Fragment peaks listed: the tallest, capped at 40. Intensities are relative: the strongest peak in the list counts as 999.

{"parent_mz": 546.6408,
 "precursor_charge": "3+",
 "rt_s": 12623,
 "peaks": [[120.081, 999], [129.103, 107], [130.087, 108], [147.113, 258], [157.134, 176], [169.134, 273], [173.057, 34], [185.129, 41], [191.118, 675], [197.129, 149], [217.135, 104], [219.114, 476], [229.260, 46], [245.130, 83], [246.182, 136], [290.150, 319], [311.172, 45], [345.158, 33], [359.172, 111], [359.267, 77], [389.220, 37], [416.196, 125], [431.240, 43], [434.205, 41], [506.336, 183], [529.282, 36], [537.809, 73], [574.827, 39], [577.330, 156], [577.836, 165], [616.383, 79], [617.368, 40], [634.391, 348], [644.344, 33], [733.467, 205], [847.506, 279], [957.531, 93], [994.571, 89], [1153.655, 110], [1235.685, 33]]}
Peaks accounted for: 147.11 is y1 | 246.18 is y2 | 359.27 is y3 | 506.34 is y4 | 634.39 is y5 | 733.47 is y6 | 847.51 is y7 | 994.57 is y8 | 574.83 is y10^2+ | 1235.69 is y11 | 219.11 is b2 | 290.15 is b3 | 644.34 is b7 | 129.10 is y1-18 | 130.09 is y1-17 | 617.37 is y5-17 | 537.81 is y9-17^2+ | 529.28 is b6-18 | 191.12 is a2 | 157.13 is internal AI-28 | 185.13 is internal AI | 217.14 is internal PF-28 | 245.13 is internal PF | 359.17 is internal PFN | 389.22 is internal QFL | 416.20 is internal GPFN | 120.08 is immonium F
Likeliest peptide: AFAISGPFNVQFLVK, probability 0.99
Elemental formula: C80H120N18O19
Matched intensity: 80%
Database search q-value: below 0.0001
Organism: Mus musculus
Precursor neutral mass: 1636.901 Da
Stretches of unproven order: A1-F2, G6-P7

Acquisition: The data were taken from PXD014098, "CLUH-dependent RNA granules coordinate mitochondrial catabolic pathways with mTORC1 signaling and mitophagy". This sample is of Mus musculus origin. The sample: material: primary hepatocytes; genotype: liver-specific Cluh knockout. The proteins had been digested by trypsin. The measurements used Q Exactive as the mass spectrometer and HCD for fragmentation.